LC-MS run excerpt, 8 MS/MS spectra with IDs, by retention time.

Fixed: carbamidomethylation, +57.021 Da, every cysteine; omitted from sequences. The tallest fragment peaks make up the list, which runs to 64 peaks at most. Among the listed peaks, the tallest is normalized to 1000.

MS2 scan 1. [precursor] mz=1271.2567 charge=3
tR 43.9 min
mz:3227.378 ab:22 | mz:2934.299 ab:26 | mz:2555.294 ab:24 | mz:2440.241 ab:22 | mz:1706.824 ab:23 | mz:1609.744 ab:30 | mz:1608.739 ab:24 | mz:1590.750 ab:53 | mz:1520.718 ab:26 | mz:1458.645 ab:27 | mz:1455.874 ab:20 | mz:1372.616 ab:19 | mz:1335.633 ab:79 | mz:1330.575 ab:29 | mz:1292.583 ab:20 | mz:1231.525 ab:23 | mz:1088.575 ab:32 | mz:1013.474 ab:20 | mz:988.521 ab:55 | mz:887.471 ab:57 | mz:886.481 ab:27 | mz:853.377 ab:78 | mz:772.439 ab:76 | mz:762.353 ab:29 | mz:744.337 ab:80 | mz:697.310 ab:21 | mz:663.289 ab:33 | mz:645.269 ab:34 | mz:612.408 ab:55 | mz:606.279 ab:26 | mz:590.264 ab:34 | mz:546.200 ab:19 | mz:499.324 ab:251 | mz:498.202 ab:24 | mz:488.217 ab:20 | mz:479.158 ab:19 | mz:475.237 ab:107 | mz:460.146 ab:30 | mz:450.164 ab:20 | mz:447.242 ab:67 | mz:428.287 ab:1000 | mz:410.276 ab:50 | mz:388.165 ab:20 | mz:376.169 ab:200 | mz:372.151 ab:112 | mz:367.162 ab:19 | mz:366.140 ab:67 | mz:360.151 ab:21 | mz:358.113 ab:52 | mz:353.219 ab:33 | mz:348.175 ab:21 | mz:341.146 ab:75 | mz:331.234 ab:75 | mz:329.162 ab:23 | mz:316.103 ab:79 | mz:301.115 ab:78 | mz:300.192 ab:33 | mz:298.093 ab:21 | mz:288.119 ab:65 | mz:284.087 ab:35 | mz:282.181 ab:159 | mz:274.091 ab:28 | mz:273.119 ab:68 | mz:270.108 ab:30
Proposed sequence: DATPMFVMGVNHASYAGQDIVSNASCTTNCLAPIAK (probable, 90%)
Molecular formula: C161H255N45O54S4; Share of listed intensity explained: 71%; Backbone bonds with an ion: 13 of 35; Measured neutral mass: 3810.748 Da
Explained peaks: b3-H2O = 270.108, int SNA = 273.119, int LAP = 282.181, b3 = 288.119, int IVS = 300.192, int GQD = 301.115, y3 = 331.234, int APIA = 353.219, int SNAS = 360.151, b4-H2O = 367.162, int AGQD = 372.151, int PMF = 376.169, int NCL = 388.165, y4-H2O = 410.276, y4 = 428.287, int SCTT = 450.164, int PMFV = 475.237, b5-H2O = 498.202, y5 = 499.324, int PMFVM = 606.279, y6 = 612.408, b6-H2O = 645.269, b7-H2O = 744.337, b7 = 762.353, y7 = 772.439, y8 = 886.481, y10 = 1088.575, y12 = 1335.633, b14 = 1458.645, y14 = 1520.718, y16 = 1706.824

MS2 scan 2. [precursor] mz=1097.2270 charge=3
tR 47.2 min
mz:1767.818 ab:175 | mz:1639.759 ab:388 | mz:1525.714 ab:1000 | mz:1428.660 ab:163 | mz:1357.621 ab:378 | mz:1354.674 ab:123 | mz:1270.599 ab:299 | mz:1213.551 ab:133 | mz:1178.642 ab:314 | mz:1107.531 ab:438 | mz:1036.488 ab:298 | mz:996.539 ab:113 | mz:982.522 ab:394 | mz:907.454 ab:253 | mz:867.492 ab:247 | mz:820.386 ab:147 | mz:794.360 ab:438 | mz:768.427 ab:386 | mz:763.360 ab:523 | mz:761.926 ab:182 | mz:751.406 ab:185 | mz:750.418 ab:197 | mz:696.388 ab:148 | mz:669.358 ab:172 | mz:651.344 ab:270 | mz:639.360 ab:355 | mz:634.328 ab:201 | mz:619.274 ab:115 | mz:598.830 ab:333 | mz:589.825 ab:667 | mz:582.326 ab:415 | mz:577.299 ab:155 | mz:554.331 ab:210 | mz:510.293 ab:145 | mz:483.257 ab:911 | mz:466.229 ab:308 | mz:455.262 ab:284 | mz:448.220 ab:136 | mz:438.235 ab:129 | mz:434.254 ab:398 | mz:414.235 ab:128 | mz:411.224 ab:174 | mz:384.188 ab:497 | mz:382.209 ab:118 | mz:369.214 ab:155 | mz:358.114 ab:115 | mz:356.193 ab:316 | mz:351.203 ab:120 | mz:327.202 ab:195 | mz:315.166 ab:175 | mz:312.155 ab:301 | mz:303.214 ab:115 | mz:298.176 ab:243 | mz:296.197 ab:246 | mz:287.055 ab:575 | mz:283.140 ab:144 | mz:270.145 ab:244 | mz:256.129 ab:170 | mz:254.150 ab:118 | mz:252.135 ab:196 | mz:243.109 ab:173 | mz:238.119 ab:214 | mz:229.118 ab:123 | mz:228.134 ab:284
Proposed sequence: VPTANVSVVDLTVNLQNPASYAEICAEMKR (probable, 90%); or PVTANVSVVDLTVNLQNPASYAEICAEMKR (unlikely, 5%)
Two adjacent residues could be the other way round.
Molecular formula: C141H233N39O47S2; Share of listed intensity explained: 74%; Backbone bonds with an ion: 20 of 29; Measured neutral mass: 3288.659 Da
Explained peaks under the best match: int NL = 228.134, int DL = 229.118, int PAS-H2O = 238.119, int QN = 243.109, int PTA-H2O = 252.135, int PAS = 256.129, int PTA = 270.145, int NPA = 283.140, b3 = 298.176, y2 = 303.214, int TVN = 315.166, int VNL = 327.202, b4-H2O = 351.203, int NLQ = 356.193, b4 = 369.214, int PTAN = 384.188, y3 = 434.254, a5 = 455.262, b5-NH3 = 466.229, b5 = 483.257, a6 = 554.331, b6 = 582.326, int PASYAE = 619.274, b7-H2O = 651.344, b7 = 669.358, b8-H2O = 750.418, b8-NH3 = 751.406, y13++ = 763.360, b8 = 768.427, y6 = 794.360, y14++ = 820.386, b9 = 867.492, y7 = 907.454, b10 = 982.522, y8 = 1036.488, y9 = 1107.531, b12-H2O = 1178.642, y10 = 1270.599, y24++ = 1354.674, y11 = 1357.621, y12 = 1428.660, y13 = 1525.714, y14 = 1639.759, y15 = 1767.818

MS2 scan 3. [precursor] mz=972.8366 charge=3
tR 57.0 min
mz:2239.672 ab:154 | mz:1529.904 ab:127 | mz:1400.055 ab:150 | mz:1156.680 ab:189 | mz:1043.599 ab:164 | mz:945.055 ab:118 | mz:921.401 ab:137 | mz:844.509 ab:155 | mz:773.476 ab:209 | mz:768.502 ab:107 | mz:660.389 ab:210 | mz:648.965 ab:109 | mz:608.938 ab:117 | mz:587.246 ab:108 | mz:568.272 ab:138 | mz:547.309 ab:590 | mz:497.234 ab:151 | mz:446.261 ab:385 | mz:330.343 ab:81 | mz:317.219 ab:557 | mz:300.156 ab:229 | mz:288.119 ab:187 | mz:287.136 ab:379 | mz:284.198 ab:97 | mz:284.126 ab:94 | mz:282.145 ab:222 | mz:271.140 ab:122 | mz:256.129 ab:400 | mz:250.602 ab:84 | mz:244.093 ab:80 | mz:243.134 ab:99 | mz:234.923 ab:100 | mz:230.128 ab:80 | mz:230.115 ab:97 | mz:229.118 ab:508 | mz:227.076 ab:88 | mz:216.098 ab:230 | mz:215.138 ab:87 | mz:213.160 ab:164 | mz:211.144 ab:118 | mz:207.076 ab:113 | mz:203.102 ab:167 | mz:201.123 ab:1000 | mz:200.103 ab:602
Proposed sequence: EVASQANDAAGDGTTTATVLAQAIITEGLK (probable, 90%)
Molecular formula: C122H206N34O48; Share of listed intensity explained: 70%; Backbone bonds with an ion: 8 of 29; Measured neutral mass: 2915.488 Da
Explained peaks: int QA = 200.103, a2 = 201.123, int TT = 203.102, int VL = 213.160, int IT = 215.138, int SQ = 216.098, b2 = 229.118, int AGD = 244.093, int AQA = 271.140, b3-H2O = 282.145, int VLA = 284.198, int ASQ = 287.136, int TEG = 288.119, b3 = 300.156, y3 = 317.219, y4 = 446.261, b5-H2O = 497.234, y5 = 547.309, b6-H2O = 568.272, y6 = 660.389, y7 = 773.476, y8 = 844.509

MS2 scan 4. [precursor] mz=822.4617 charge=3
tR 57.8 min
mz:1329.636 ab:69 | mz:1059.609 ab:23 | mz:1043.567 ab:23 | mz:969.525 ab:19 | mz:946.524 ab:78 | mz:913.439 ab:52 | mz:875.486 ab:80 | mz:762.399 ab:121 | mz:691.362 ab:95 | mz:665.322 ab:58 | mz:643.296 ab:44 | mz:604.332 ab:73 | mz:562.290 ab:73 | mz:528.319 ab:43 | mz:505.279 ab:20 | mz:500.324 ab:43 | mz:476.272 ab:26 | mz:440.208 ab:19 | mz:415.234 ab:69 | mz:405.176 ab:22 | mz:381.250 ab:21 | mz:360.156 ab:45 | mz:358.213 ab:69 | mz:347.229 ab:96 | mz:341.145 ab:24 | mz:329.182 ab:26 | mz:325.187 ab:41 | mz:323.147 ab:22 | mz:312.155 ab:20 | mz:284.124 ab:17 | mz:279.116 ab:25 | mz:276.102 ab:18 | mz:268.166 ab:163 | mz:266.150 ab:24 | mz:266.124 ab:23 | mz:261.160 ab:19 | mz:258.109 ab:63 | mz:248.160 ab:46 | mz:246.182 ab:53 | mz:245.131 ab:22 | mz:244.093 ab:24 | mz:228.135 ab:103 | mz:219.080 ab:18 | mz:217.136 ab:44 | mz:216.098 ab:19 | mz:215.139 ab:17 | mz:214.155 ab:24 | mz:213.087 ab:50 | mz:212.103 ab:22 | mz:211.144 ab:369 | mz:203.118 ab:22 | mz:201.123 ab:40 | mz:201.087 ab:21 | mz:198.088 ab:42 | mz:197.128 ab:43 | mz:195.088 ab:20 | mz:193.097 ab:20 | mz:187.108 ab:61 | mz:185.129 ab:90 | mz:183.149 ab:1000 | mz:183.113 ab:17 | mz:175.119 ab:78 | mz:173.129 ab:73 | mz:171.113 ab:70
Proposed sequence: GLPIFGICLGHQILALASGAETVK (confident, 99%)
Molecular formula: C112H185N29O31S; Share of listed intensity explained: 31%; Backbone bonds with an ion: 13 of 23; Measured neutral mass: 2464.363 Da
Explained peaks: b2 = 171.113, int ASG-H2O = 198.088, int ASG = 216.098, y2 = 246.182, int GAE = 258.109, b3 = 268.166, int GHQ = 323.147, int LASG = 329.182, y3 = 347.229, int PIF = 358.213, b4 = 381.250, int PIFG = 415.234, y4 = 476.272, a5 = 500.324, b5 = 528.319, y6 = 604.332, y7 = 691.362, y8 = 762.399, y9 = 875.486, y10 = 946.524, y19++ = 969.525, y11 = 1059.609

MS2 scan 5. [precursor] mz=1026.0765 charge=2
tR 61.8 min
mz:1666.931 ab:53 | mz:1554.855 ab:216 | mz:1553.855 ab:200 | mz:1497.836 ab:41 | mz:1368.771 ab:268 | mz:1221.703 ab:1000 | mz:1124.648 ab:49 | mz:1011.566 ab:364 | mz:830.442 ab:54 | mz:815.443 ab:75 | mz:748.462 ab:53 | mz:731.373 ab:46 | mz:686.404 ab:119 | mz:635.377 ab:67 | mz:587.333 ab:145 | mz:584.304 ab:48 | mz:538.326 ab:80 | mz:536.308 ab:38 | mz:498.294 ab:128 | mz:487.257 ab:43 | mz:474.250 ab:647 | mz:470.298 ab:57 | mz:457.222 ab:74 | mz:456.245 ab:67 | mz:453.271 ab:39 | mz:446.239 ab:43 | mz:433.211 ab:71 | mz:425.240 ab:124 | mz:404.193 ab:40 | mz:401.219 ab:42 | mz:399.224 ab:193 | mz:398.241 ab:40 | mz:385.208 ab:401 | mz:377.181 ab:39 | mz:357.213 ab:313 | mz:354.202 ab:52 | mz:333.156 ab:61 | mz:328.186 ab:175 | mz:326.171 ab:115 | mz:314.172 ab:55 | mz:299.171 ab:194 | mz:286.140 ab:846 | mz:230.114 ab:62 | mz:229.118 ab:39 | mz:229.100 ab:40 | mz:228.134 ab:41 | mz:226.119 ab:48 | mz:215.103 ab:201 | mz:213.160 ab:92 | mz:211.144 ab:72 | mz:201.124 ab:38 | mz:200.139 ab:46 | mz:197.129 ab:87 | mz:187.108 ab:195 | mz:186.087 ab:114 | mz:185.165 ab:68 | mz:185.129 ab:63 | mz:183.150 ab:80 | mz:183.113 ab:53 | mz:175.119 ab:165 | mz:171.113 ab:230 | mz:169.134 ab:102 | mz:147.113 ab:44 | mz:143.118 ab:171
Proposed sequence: AVDVLGQFPLPVEVIPMAR (confident, 99%)
Molecular formula: C95H155N23O25S; Share of listed intensity explained: 87%; Backbone bonds with an ion: 13 of 18; Measured neutral mass: 2050.138 Da
Explained peaks: a2 = 143.118, int PV-CO = 169.134, b2 = 171.113, y1 = 175.119, int PL-CO = 183.150, int VL-CO = 185.165, int GQ = 186.087, int VD-CO = 187.108, int PV = 197.129, int VE-CO = 201.124, int PL = 211.144, int VL = 213.160, int VD = 215.103, int PM = 229.100, int VE = 229.118, b3 = 286.140, int LGQ = 299.171, int VDV = 314.172, int PVE = 326.171, int DVL = 328.186, int GQF = 333.156, a4 = 357.213, b4 = 385.208, int VLGQ = 398.241, int PVEV = 425.240, int LGQF = 446.239, y4-NH3 = 457.222, a5 = 470.298, y4 = 474.250, b5 = 498.294, int PLPVE = 536.308, int PVEVI = 538.326, y5 = 587.333, int PLPVEV = 635.377, y6 = 686.404, y7 = 815.443, b8 = 830.442, y9 = 1011.566, y10 = 1124.648, y11 = 1221.703, y12 = 1368.771, y14 = 1553.855, y14 M+1 = 1554.855, y15 = 1666.931

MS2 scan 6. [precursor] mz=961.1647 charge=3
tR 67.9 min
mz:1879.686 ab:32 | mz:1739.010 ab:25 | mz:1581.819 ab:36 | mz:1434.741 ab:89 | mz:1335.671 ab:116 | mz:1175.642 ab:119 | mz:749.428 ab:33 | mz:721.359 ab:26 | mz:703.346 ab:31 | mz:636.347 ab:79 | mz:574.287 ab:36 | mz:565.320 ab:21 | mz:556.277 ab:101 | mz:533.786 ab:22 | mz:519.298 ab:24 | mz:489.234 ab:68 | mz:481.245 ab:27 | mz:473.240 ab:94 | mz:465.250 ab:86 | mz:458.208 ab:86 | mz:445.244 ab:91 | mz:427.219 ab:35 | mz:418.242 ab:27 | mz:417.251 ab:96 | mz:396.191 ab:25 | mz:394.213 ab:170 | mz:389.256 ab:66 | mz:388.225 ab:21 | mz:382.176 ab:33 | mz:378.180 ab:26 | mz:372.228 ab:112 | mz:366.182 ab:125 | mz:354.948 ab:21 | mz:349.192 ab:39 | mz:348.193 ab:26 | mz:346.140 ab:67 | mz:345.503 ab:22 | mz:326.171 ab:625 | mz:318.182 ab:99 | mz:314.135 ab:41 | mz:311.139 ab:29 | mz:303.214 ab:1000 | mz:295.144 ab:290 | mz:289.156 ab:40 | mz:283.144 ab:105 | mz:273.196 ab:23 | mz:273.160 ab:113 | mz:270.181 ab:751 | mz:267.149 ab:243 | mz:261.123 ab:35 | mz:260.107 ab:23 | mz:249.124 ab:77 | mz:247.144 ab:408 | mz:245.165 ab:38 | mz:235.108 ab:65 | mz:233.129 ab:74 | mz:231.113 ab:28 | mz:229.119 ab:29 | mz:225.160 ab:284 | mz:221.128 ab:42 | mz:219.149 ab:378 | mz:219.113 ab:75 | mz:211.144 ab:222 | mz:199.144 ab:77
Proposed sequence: AVVFFYPLDFTFVCPSELIAFDKR (probable, 90%)
Molecular formula: C140H201N29O35S; Share of listed intensity explained: 50%; Backbone bonds with an ion: 10 of 23; Measured neutral mass: 2880.472 Da
Explained peaks: b3 = 270.181, y2 = 303.214, int PSE = 314.135, int PLD = 326.171, int TFV = 348.193, int FTF-H2O = 378.180, a4 = 389.256, int VFF = 394.213, int FTF = 396.191, b4 = 417.251, y3 = 418.242, int PSEL = 427.219, int FFY = 458.208, int PLDF = 473.240, int YPLD = 489.234, int PLDFT = 574.287, y5 = 636.347, int PLDFTF = 721.359, y6 = 749.428, y10 = 1175.642, y11 = 1335.671, y12 = 1434.741, y13 = 1581.819

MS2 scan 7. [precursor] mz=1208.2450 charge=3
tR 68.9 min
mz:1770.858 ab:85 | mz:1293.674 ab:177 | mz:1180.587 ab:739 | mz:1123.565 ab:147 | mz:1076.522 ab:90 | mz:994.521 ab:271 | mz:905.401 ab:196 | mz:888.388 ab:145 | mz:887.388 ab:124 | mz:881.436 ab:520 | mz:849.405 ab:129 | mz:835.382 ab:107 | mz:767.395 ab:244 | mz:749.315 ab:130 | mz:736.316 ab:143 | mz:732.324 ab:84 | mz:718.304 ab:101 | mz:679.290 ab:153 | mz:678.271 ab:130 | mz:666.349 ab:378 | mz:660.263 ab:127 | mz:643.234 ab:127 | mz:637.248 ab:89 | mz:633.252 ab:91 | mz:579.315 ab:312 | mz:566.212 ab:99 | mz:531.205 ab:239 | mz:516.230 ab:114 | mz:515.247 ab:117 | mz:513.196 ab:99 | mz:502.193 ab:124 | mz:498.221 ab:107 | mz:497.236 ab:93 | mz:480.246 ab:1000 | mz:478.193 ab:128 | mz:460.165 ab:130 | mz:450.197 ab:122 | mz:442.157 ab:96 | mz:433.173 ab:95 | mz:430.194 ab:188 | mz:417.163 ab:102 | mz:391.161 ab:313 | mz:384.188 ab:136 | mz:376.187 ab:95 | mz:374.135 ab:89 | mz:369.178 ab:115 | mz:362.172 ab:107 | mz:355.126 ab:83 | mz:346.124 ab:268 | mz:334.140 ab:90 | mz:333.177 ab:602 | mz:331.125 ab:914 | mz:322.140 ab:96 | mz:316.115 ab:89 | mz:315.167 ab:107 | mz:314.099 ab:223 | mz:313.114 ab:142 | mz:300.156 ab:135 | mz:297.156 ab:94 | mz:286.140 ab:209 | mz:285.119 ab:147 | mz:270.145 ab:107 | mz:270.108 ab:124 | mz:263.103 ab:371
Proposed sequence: ASENEFAGVLGYTEDAVVSQDFIGEINTSVFDAK (probable, 90%)
Molecular formula: C160H240N38O58; Share of listed intensity explained: 74%; Backbone bonds with an ion: 15 of 33; Measured neutral mass: 3621.713 Da
Explained peaks: int DF = 263.103, b3-H2O = 270.108, int DAV = 286.140, int IGE = 300.156, int SEN-H2O = 313.114, y3-H2O = 315.167, int EDA = 316.115, int GYT = 322.140, int SEN = 331.125, y3 = 333.177, int FDA = 334.140, int TED = 346.124, int VFD = 362.172, int DFI = 376.187, int NEF = 391.161, int TEDA = 417.163, int VSQD = 430.194, int SENE = 460.165, int SQDF = 478.193, y4 = 480.246, b5-H2O = 513.196, b5 = 531.205, y5 = 579.315, b6-H2O = 660.263, y6 = 666.349, b6 = 678.271, b7 = 749.315, y7 = 767.395, y8 = 881.436, b9-H2O = 887.388, b9 = 905.401, y9 = 994.521, y10 = 1123.565, y11 = 1180.587, y12 = 1293.674, y16 = 1770.858

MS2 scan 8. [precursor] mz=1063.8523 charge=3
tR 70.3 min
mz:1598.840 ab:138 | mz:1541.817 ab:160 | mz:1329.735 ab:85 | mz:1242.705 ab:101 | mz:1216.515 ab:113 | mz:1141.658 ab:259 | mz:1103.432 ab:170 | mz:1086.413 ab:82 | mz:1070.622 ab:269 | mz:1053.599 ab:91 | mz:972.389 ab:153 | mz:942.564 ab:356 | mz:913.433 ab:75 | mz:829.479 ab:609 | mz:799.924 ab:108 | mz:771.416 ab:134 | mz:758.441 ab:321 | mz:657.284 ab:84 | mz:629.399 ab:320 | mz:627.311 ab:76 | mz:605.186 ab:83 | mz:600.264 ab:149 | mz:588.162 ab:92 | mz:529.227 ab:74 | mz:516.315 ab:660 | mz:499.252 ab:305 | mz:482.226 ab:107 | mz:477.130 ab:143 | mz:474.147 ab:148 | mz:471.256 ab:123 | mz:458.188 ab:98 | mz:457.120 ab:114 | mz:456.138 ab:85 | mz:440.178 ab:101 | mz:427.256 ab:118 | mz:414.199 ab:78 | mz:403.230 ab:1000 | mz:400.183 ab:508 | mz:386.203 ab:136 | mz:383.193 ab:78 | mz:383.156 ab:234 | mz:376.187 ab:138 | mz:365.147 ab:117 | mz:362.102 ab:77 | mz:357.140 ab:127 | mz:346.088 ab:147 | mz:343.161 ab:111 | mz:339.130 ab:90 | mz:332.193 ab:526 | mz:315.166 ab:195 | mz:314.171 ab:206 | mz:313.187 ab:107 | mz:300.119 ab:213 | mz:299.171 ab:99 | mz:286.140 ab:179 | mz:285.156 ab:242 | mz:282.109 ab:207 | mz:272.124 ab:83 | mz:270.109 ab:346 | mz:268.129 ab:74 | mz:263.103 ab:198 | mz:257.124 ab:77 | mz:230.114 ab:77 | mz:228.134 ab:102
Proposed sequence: NVADVQDDDMIFDLGPDSTAQLAEIIANAK (confident, 99%)
Molecular formula: C136H217N35O51S; Share of listed intensity explained: 91%; Backbone bonds with an ion: 20 of 29; Measured neutral mass: 3188.535 Da
Explained peaks: int VQ = 228.134, int ANA = 257.124, int FD = 263.103, b3-NH3 = 268.129, int GPD = 270.109, int PDS-H2O = 282.109, b3 = 285.156, int VAD = 286.140, int IAN = 299.171, int PDS = 300.119, int AQL = 313.187, int LAE = 314.171, y3-NH3 = 315.166, y3 = 332.193, int DVQ = 343.161, int DDD = 346.088, int GPDS = 357.140, int DDM = 362.102, int IFD = 376.187, b4-NH3 = 383.156, int DLGP = 383.193, y4-NH3 = 386.203, b4 = 400.183, y4 = 403.230, int ADVQ = 414.199, int LAEI = 427.256, int DVQD = 458.188, a5 = 471.256, int QDDD = 474.147, int DDDM = 477.130, b5-NH3 = 482.226, b5 = 499.252, y5 = 516.315, int PDSTAQ = 600.264, b6 = 627.311, y6 = 629.399, y7 = 758.441, y15++ = 771.416, y16++ = 799.924, y8 = 829.479, y9 = 942.564, b9 = 972.389, y10-NH3 = 1053.599, y10 = 1070.622, b10-NH3 = 1086.413, b10 = 1103.432, y11 = 1141.658, b11 = 1216.515, y12 = 1242.705, y13 = 1329.735, y15 = 1541.817, y16 = 1598.840

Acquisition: The sample was taken from Vibrio anguillarum. Digestion: trypsin. Fragmentation was carried out by HCD, with Q Exactive as the instrument.